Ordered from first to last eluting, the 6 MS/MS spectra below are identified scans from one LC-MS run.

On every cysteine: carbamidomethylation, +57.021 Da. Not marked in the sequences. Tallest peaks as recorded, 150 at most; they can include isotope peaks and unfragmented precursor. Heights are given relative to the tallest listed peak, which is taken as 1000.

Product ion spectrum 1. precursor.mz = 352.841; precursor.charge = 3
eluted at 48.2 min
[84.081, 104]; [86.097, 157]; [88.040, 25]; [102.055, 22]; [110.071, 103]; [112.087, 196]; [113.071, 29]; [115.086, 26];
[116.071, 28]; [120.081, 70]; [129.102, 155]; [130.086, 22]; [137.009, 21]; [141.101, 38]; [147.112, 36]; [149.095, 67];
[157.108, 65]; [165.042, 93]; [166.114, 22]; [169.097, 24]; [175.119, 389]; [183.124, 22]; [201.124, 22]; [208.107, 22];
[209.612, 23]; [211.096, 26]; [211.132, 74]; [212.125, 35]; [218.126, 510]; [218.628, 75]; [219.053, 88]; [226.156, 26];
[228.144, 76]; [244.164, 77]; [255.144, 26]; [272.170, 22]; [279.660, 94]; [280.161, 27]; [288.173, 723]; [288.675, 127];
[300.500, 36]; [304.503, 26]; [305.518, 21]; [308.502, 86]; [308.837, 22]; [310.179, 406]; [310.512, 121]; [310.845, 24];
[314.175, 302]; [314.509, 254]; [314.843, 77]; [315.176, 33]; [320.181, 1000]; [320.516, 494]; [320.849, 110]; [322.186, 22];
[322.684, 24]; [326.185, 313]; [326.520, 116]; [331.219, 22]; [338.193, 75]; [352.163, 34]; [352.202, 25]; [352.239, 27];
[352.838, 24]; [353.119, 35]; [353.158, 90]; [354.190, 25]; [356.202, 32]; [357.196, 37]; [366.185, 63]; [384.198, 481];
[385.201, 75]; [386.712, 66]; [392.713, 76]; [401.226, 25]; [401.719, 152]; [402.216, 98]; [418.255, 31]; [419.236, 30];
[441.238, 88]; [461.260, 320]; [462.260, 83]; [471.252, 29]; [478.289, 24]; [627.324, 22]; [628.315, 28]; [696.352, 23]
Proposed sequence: RASS(ph)PFRR
Estimated probability: 95%
Could also be: none found
Molecular formula: C41H70N17O14P; Calculated mass: 1055.5026 Da
Ion assignments:
| m/z | ion |
|---|---|
| 112.09 | immonium R-NH3 |
| 120.08 | immonium F |
| 157.11 | y1-H2O+ |
| 166.11 | y2++ |
| 175.12 | y1+ |
| 228.14 | b2+ |
| 279.66 | y4-NH3++ |
| 280.16 | y4-NH3++ 13C |
| 288.17 | y4++ |
| 288.68 | y4++ 13C |
| 320.18 | prec-H3PO4+++ |
| 320.52 | prec-H3PO4+++ 13C |
| 320.85 | prec-H3PO4+++ 13C2 |
| 322.68 | y5-H3PO4++ |
| 331.22 | y2+ |
| 352.84 | prec+++ |
| 384.20 | b4-H3PO4+ |
| 385.20 | b4-H3PO4+ 13C |
| 392.71 | b7-H3PO4++ |
| 401.23 | PFR internal |
| 401.72 | y7-H3PO4++ |
| 461.26 | y3-NH3+ |
| 462.26 | y3-NH3+ 13C |
| 478.29 | y3+ |
| 628.32 | b6-H3PO4+ |

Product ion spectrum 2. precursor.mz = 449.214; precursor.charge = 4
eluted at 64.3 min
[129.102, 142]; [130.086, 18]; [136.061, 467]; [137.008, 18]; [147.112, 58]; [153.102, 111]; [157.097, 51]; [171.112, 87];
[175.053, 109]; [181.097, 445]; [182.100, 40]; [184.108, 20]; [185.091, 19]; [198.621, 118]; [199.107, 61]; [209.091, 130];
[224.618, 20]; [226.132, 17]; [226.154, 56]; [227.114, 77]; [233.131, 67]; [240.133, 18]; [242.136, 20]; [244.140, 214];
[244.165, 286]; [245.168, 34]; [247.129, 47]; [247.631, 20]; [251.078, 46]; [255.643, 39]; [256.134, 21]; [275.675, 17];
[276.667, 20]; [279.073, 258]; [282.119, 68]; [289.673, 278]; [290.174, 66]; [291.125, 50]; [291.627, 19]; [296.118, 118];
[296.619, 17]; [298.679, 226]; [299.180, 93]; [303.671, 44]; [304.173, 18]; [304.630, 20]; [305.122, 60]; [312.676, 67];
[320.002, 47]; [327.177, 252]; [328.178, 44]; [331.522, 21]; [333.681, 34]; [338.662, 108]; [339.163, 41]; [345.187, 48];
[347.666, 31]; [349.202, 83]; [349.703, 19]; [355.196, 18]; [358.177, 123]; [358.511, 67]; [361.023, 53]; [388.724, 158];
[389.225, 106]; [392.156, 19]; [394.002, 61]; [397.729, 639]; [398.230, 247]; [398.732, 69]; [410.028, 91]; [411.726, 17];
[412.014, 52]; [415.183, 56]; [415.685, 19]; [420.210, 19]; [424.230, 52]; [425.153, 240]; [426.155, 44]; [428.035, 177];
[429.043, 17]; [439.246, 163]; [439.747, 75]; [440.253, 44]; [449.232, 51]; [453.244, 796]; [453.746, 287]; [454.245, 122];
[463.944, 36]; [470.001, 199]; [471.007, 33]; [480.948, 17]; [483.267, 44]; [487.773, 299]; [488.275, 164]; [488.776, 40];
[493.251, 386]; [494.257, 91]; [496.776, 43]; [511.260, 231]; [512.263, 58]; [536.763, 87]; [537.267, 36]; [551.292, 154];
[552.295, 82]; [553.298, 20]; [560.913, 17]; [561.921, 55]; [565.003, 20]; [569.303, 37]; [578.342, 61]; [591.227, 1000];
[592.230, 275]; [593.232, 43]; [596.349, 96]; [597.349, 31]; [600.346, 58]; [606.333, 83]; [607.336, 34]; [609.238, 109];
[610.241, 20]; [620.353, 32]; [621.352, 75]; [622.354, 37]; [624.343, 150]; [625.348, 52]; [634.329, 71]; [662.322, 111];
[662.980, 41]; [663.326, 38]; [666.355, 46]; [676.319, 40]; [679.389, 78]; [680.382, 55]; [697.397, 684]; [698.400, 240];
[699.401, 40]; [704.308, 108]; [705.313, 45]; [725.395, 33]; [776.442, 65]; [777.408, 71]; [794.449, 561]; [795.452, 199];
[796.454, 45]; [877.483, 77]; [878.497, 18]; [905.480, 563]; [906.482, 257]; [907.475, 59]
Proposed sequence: SRT(ph)PSLPT(ph)PPAREPK
Estimated probability: 98%
Could also be: none found
Molecular formula: C71H122N22O28P2; Calculated mass: 1792.8274 Da; Organism: Macaca mulatta
Ion assignments:
| m/z | ion |
|---|---|
| 129.10 | y1-H2O+ |
| 130.09 | y1-NH3+ |
| 147.11 | y1+ |
| 157.10 | PS-CO internal |
| 185.09 | PS internal |
| 226.13 | b2-H2O+ |
| 226.15 | y2-H2O+ |
| 227.11 | b2-NH3+ |
| 244.14 | b2+ |
| 244.17 | y2+ |
| 245.17 | y2+ 13C |
| 251.08 | T(ph)P-CO internal |
| 256.13 | b5-H3PO4++ |
| 279.07 | T(ph)P internal |
| 296.12 | b5-H2O++ |
| 296.62 | b5-H2O++ 13C |
| 305.12 | b5++ |
| 312.68 | b6-H3PO4++ |
| 327.18 | b3-H3PO4+ |
| 328.18 | b3-H3PO4+ 13C |
| 349.20 | y6++ |
| 349.70 | y6++ 13C |
| 355.20 | y3-H2O+ |
| 358.18 | y9+++ |
| 358.51 | y9+++ 13C |
| 388.72 | y7-H2O++ |
| 389.23 | y7-H2O++ 13C |
| 392.16 | LPT(ph) internal |
| 397.73 | y7++ |
| 398.23 | y7++ 13C |
| 398.73 | y7++ 13C2 |
| 424.23 | b4-H3PO4+ |
| 425.15 | b3+ |
| 426.16 | b3+ 13C |
| 439.25 | y8-H3PO4++ |
| 439.75 | y8-H3PO4++ 13C |
| 440.25 | y8-H3PO4++ 13C2 |
| 487.77 | y9-H3PO4++ |
| 488.28 | y9-H3PO4++ 13C |
| 488.78 | y9-H3PO4++ 13C2 |
| 511.26 | b5-H3PO4+ |
| 512.26 | b5-H3PO4+ 13C |
| 536.76 | y9++ |
| 537.27 | y9++ 13C |
| 551.29 | PPARE internal |
| 552.30 | PPARE internal 13C |
| 553.30 | PPARE internal 13C2 |
| 591.23 | b5-H2O+ |
| 592.23 | b5-H2O+ 13C |
| 593.23 | b5-H2O+ 13C2 |
| 600.35 | y5+ |
| 609.24 | b5+ |
| 610.24 | b5+ 13C |
| 624.34 | b6-H3PO4+ |
| 625.35 | b6-H3PO4+ 13C |
| 679.39 | y6-H2O+ |
| 697.40 | y6+ |
| 698.40 | y6+ 13C |
| 699.40 | y6+ 13C2 |
| 704.31 | b6-H2O+ |
| 705.31 | b6-H2O+ 13C |
| 776.44 | y7-H2O+ |
| 794.45 | y7+ |
| 795.45 | y7+ 13C |
| 796.45 | y7+ 13C2 |
| 877.48 | y8-H3PO4+ |

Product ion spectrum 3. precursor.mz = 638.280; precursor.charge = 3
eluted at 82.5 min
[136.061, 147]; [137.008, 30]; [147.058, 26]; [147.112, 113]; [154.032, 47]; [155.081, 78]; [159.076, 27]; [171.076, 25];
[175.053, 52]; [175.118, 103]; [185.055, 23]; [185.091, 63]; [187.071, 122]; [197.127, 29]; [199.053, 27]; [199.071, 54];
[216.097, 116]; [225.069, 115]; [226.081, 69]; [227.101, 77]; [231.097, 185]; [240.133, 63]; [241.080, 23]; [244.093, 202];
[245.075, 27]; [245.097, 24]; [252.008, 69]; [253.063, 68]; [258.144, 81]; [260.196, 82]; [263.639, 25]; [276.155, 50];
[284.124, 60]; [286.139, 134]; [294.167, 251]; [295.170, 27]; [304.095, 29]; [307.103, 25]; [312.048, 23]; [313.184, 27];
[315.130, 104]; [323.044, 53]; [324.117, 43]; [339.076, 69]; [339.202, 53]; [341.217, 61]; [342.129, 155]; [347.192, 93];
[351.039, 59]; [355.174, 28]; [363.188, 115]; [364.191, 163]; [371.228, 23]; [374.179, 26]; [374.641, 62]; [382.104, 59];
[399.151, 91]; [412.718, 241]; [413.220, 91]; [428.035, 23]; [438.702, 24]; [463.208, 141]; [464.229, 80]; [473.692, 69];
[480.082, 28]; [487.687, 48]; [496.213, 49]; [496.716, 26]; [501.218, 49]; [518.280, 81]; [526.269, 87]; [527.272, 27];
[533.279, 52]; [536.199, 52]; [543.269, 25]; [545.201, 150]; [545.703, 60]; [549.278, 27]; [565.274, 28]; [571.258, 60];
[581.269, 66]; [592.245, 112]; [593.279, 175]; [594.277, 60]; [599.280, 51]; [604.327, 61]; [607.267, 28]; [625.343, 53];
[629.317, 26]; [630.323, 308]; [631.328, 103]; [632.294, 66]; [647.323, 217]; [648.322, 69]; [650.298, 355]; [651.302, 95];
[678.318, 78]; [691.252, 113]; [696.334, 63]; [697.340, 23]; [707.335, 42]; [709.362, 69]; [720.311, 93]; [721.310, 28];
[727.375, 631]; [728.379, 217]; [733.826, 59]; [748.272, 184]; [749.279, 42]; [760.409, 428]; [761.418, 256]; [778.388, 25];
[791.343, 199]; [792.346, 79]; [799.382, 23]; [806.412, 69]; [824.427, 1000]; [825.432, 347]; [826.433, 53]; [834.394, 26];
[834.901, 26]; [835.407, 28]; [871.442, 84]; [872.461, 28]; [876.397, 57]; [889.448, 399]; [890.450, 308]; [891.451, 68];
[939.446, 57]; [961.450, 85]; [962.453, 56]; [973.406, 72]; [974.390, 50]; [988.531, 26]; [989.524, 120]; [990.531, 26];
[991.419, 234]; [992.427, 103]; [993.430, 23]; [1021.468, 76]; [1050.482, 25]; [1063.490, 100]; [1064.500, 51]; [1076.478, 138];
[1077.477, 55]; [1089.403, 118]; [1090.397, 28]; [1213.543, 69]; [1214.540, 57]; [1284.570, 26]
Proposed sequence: RHS(ph)TEGPEDPPPWAEK
Estimated probability: 85%
Could also be: RHST(ph)EGPEDPPPWAEK (15%)
Too few site-determining ions to place the modification firmly.
Molecular formula: C80H118N23O30P; Calculated mass: 1911.8153 Da
Ion assignments (best match):
| m/z | ion |
|---|---|
| 147.11 | y1+ |
| 155.08 | GP internal |
| 159.08 | EG-CO internal |
| 187.07 | EG internal |
| 227.10 | PE internal |
| 231.10 | TE internal |
| 245.08 | ED internal |
| 258.14 | y2-H2O+ |
| 276.16 | y2+ |
| 284.12 | EGP internal |
| 294.17 | b2+ |
| 295.17 | b2+ 13C |
| 324.12 | PED-H2O internal |
| 342.13 | PED internal |
| 347.19 | y3+ |
| 355.17 | PWA internal |
| 363.19 | b3-H3PO4+ |
| 364.19 | y6++ |
| 374.18 | b7-H3PO4++ |
| 374.64 | b6++ |
| 399.15 | GPED internal |
| 412.72 | y7++ |
| 413.22 | y7++ 13C |
| 438.70 | b8-H3PO4++ |
| 487.69 | b8++ |
| 496.21 | b9-H3PO4++ |
| 496.72 | b9-H3PO4++ 13C |
| 536.20 | b9-H2O++ |
| 545.20 | b9++ |
| 545.70 | b9++ 13C |
| 549.28 | PPPWA internal |
| 581.27 | PPWAE internal |
| 593.28 | b5-H3PO4+ |
| 594.28 | b5-H3PO4+ 13C |
| 630.32 | y5+ |
| 631.33 | y5+ 13C |
| 650.30 | b6-H3PO4+ |
| 651.30 | b6-H3PO4+ 13C |
| 678.32 | PPPWAE internal |
| 691.25 | b5+ |
| 709.36 | y6-H2O+ |
| 727.38 | y6+ |
| 728.38 | y6+ 13C |
| 748.27 | b6+ |
| 749.28 | b6+ 13C |
| 806.41 | y7-H2O+ |
| 824.43 | y7+ |
| 825.43 | y7+ 13C |
| 826.43 | y7+ 13C2 |
| 876.40 | b8-H3PO4+ |
| 939.45 | y8+ |
| 991.42 | b9-H3PO4+ |
| 992.43 | b9-H3PO4+ 13C |
| 993.43 | b9-H3PO4+ 13C2 |
| 1050.48 | y9-H2O+ |
| 1089.40 | b9+ |
| 1090.40 | b9+ 13C |

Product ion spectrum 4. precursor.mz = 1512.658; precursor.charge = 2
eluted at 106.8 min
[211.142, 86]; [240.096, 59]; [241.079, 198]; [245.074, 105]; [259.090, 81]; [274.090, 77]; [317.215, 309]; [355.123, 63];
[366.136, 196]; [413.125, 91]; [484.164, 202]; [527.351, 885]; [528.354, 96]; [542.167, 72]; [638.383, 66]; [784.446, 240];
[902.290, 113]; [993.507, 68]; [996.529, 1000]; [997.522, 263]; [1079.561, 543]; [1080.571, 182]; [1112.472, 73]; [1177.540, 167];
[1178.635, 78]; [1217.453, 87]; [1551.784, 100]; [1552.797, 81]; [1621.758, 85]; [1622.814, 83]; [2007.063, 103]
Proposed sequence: EEGDASEDSPLSSASSQAVT(ph)PDEQPILGK
Estimated probability: 90%
Could also be: none found
Molecular formula: C121H195N32O56P; Calculated mass: 3023.3132 Da
Ion assignments:
| m/z | ion |
|---|---|
| 211.14 | PL internal |
| 241.08 | b2-H2O+ |
| 245.07 | ED internal |
| 259.09 | b2+ |
| 317.22 | y3+ |
| 413.13 | b4-H2O+ |
| 484.16 | b5-H2O+ |
| 527.35 | y5+ |
| 528.35 | y5+ 13C |
| 638.38 | y6-NH3+ |
| 784.45 | y7+ |
| 902.29 | b9-H2O+ |
| 996.53 | y9+ |
| 1079.56 | y10-H3PO4+ |
| 1080.57 | y10-H3PO4+ 13C |
| 1177.54 | y10+ |
| 1178.64 | y11-H3PO4+ |
| 1551.78 | y15-H3PO4+ |
| 1552.80 | y15-H3PO4+ 13C |
| 1622.81 | y16-H3PO4+ |

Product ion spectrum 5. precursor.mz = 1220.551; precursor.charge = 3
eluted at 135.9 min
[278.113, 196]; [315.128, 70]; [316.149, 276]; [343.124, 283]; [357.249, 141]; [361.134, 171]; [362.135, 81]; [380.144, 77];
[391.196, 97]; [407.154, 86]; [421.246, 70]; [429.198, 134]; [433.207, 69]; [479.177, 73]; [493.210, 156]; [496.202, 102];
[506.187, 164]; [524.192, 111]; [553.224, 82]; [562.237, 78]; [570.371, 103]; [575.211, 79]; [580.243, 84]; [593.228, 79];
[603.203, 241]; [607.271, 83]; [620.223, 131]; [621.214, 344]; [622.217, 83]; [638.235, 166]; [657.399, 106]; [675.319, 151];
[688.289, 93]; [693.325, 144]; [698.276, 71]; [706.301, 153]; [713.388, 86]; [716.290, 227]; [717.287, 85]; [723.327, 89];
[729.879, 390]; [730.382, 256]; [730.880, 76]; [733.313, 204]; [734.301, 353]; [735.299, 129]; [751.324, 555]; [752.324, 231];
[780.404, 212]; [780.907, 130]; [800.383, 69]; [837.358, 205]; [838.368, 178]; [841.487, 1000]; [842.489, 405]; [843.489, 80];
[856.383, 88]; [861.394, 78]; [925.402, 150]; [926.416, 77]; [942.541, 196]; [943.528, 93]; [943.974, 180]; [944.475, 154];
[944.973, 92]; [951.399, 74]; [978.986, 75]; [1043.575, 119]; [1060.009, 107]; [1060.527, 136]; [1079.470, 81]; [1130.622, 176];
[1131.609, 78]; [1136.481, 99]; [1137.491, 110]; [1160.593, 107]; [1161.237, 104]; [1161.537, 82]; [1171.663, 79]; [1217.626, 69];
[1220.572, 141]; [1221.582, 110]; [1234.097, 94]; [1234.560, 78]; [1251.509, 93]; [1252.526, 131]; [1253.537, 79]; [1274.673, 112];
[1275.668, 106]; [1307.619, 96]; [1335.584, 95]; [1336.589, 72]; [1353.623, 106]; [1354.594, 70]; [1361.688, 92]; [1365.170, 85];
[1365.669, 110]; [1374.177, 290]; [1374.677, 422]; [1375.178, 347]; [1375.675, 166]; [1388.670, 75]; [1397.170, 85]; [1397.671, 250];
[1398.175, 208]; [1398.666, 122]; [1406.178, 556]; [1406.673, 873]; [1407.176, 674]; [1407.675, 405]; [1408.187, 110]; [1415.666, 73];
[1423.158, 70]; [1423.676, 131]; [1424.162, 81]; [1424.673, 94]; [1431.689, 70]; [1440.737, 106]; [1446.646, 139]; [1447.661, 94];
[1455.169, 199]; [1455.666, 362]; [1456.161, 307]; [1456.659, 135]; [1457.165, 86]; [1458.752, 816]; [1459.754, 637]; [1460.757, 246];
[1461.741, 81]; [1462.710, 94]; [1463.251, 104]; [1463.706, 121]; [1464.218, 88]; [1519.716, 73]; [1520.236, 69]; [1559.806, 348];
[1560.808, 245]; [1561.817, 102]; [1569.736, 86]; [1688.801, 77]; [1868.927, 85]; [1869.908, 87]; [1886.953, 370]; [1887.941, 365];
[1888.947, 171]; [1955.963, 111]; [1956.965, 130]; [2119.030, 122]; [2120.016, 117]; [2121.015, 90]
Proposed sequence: SGSEYNLPTFM(ox)SLYS(ph)PTETPSGSSTTPSSGRPLK
Estimated probability: 90%
Could also be: SGSEYNLPTFM(ox)S(ph)LYSPTETPSGSSTTPSSGRPLK (10%)
Too few site-determining ions to place the modification firmly.
Molecular formula: C154H240N39O60PS; Calculated mass: 3658.6386 Da
Ion assignments (best match):
| m/z | ion |
|---|---|
| 278.11 | YN internal |
| 343.12 | b4-H2O+ |
| 357.25 | y3+ |
| 361.13 | b4+ |
| 362.14 | SEY-H2O internal |
| 380.14 | SEY internal |
| 391.20 | YNL internal |
| 407.15 | EYN internal |
| 421.25 | y8++ |
| 429.20 | PTET internal |
| 493.21 | PTFM(ox) internal |
| 496.20 | a5+ |
| 506.19 | b5-H2O+ |
| 524.19 | b5+ |
| 570.37 | y5+ |
| 580.24 | PTFM(ox)S internal |
| 620.22 | b6-H2O+ |
| 621.21 | b6-NH3+ |
| 622.22 | b6-NH3+ 13C |
| 638.24 | b6+ |
| 657.40 | y6+ |
| 693.33 | PTFM(ox)SL internal |
| 723.33 | a7+ |
| 729.88 | y15++ |
| 730.38 | y15++ 13C |
| 730.88 | y15++ 13C2 |
| 733.31 | b7-H2O+ |
| 734.30 | b7-NH3+ |
| 735.30 | b7-NH3+ 13C |
| 751.32 | b7+ |
| 752.32 | b7+ 13C |
| 780.40 | y16++ |
| 780.91 | y16++ 13C |
| 841.49 | y8+ |
| 842.49 | y8+ 13C |
| 843.49 | y8+ 13C2 |
| 942.54 | y9+ |
| 943.97 | y19++ |
| 944.48 | y19++ 13C |
| 944.97 | y19++ 13C2 |
| 1043.58 | y10+ |
| 1060.01 | y21-H3PO4++ |
| 1079.47 | b10-NH3+ |
| 1130.62 | y11+ |
| 1217.63 | y12+ |
| 1274.67 | y13+ |
| 1275.67 | y13+ 13C |
| 1361.69 | y14+ |
| 1406.18 | y27-H3PO4++ |
| 1406.67 | y27-H3PO4++ 13C |
| 1407.18 | y27-H3PO4++ 13C2 |
| 1407.68 | y27-H3PO4++ 13C3 |
| 1423.16 | y27-CH4SO++ |
| 1440.74 | y15-H2O+ |
| 1446.65 | y27-NH3++ |
| 1455.17 | y27++ |
| 1455.67 | y27++ 13C |
| 1456.16 | y27++ 13C2 |
| 1456.66 | y27++ 13C3 |
| 1458.75 | y15+ |
| 1459.75 | y15+ 13C |
| 1460.76 | y15+ 13C2 |
| 1462.71 | y28-H3PO4++ |
| 1519.72 | y29-H3PO4++ |
| 1559.81 | y16+ |
| 1560.81 | y16+ 13C |
| 1561.82 | y16+ 13C2 |
| 1868.93 | y19-H2O+ |
| 1869.91 | y19-NH3+ |
| 1886.95 | y19+ |
| 1887.94 | y19+ 13C |
| 1888.95 | y19+ 13C2 |
| 1955.96 | y20-H3PO4+ |
| 1956.97 | y20-H3PO4+ 13C |
| 2119.03 | y21-H3PO4+ |
| 2120.02 | y21-H3PO4+ 13C |
| 2121.02 | y21-H3PO4+ 13C2 |

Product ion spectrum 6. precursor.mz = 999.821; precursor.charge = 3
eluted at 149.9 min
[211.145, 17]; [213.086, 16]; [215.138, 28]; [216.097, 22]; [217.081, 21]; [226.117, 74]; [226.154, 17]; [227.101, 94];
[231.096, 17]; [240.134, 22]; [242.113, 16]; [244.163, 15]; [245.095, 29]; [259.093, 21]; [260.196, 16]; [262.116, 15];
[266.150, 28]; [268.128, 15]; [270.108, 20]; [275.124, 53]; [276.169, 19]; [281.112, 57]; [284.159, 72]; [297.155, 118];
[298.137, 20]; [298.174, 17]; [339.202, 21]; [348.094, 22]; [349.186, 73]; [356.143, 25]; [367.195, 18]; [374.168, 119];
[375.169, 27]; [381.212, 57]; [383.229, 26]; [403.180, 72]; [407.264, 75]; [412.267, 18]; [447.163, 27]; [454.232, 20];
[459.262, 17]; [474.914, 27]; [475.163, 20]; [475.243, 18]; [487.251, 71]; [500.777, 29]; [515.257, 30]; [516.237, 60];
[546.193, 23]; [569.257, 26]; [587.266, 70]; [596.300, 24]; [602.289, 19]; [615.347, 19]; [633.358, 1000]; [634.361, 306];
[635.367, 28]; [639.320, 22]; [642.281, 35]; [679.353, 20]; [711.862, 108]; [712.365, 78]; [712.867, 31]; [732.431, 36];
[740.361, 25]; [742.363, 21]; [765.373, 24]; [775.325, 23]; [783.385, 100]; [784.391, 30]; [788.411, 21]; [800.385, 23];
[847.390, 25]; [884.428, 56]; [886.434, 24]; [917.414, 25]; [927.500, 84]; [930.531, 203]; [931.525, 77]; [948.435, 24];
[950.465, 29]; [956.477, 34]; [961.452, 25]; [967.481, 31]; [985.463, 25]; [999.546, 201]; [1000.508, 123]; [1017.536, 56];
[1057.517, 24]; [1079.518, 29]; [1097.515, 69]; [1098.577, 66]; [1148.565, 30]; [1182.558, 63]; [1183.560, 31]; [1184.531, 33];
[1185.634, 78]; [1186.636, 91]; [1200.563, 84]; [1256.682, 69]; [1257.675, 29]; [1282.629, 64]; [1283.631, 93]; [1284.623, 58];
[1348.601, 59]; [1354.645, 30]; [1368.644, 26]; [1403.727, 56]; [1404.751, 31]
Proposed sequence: VSESPSPVTTNTPAQFASVS(ph)PTVPEFLK
Estimated probability: 98%
Could also be: none found
Molecular formula: C131H206N31O47P; Calculated mass: 2996.4420 Da
Ion assignments:
| m/z | ion |
|---|---|
| 216.10 | TN internal |
| 217.08 | SE internal |
| 227.10 | PE internal |
| 260.20 | y2+ |
| 266.15 | SPV-H2O internal |
| 284.16 | SPV internal |
| 297.16 | PAQ internal |
| 298.14 | b3-H2O+ |
| 298.17 | PVT internal |
| 374.17 | PEF internal |
| 375.17 | PEF internal 13C |
| 381.21 | PSPV internal |
| 403.18 | b4+ |
| 407.26 | y3+ |
| 487.25 | PEFL internal |
| 515.26 | PAQFA internal |
| 569.26 | b6-H2O+ |
| 587.27 | b6+ |
| 602.29 | PAQFAS internal |
| 615.35 | y5-H2O+ |
| 633.36 | y5+ |
| 634.36 | y5+ 13C |
| 635.37 | y5+ 13C2 |
| 732.43 | y6+ |
| 742.36 | y13-H2O++ |
| 765.37 | b8-H2O+ |
| 783.39 | b8+ |
| 784.39 | b8+ 13C |
| 884.43 | b9+ |
| 930.53 | y8+ |
| 967.48 | b10-H2O+ |
| 985.46 | b10+ |
| 1057.52 | y19++ |
| 1079.52 | y9-H2O+ |
| 1097.52 | y9+ |
| 1148.57 | y21-H2O++ |
| 1182.56 | b12-H2O+ |
| 1183.56 | b12-H2O+ 13C |
| 1185.63 | y11-H3PO4+ |
| 1186.64 | y11-H3PO4+ 13C |
| 1200.56 | b12+ |
| 1256.68 | y12-H3PO4+ |
| 1257.68 | y12-H3PO4+ 13C |
| 1283.63 | y11+ |
| 1284.62 | y11+ 13C |
| 1354.65 | y12+ |
| 1368.64 | b14+ |
| 1403.73 | y13-H3PO4+ |

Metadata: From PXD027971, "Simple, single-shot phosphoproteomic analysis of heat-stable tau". Organisms in this study: Macaca mulatta and Rattus norvegicus. The study develops an antibody-free, single-shot LC-MS/MS method to profile phosphorylation across the whole heat-stable tau protein, first in young versus aged rat frontal cortex and then in rhesus macaque prefrontal cortex. Macaques of different ages, young (<18 years) and aged (>18 years), including an aged animal with known low tau phosphorylation, were analysed. Each sample was run as total lysate and after TiO2 phosphopeptide enrichment, using either DTT or TCEP reduction. Sample details: material: dorsolateral prefrontal cortex; time: 25.3 years of age; age group: aged; extract: heat-stable fraction, TiO2 phosphopeptide enrichment. Proteolysis was carried out with trypsin. These spectra were measured on Q Exactive.